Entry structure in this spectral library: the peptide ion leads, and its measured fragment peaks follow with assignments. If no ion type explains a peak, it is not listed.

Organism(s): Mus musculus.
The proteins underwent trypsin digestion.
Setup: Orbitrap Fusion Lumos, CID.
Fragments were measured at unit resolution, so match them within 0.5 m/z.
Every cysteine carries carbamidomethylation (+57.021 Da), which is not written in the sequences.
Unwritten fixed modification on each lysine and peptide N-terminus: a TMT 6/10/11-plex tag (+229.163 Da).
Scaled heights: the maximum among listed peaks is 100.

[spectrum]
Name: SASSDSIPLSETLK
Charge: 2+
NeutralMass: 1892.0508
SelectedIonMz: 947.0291
Ion m/z	Rel. Int.	assignment
1517.8	6	b13
1505.8	7	y12
1418.7	6	y11
1303.7	6	b11
1217.8	9	y9 isotope
1216.8	42	y9
1129.9	7	y8
1087.6	7	b9
1017.6	16	y7 isotope
1016.6	100	y7
998.7	5	y7-H2O
938.0	11	parent-H2O^2
920.5	8	y6 isotope
919.7	14	y6
878.5	11	b7 isotope
877.4	58	b7
859.5	19	b7-H2O
849.5	16	a7
806.5	10	y5
764.4	27	b6
746.4	4	b6-H2O
719.4	6	y4
678.4	6	b5 isotope
677.3	44	b5
590.4	10	y3
489.3	4	y2
376.3	11	y1
Confidence in the match: 0.99

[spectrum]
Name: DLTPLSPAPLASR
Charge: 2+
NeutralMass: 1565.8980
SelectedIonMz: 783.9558
Ion m/z	Rel. Int.	assignment
1392.8	7	b12
1223.7	4	y12 isotope
1222.8	21	y12
1110.7	5	y11 isotope
1109.7	21	y11
1024.6	16	b8
1009.6	18	y10 isotope
1008.6	100	y10
856.6	17	b6
838.5	6	b6-H2O
798.5	9	y8
775.0	19	parent-H2O^2
741.4	5	a5
711.5	23	y7
656.4	5	b4
559.4	55	b3
543.4	4	y5
541.4	8	b3-H2O
531.3	10	a3
458.3	23	b2
430.3	8	a2
345.2	27	b1
Confidence in the match: 0.99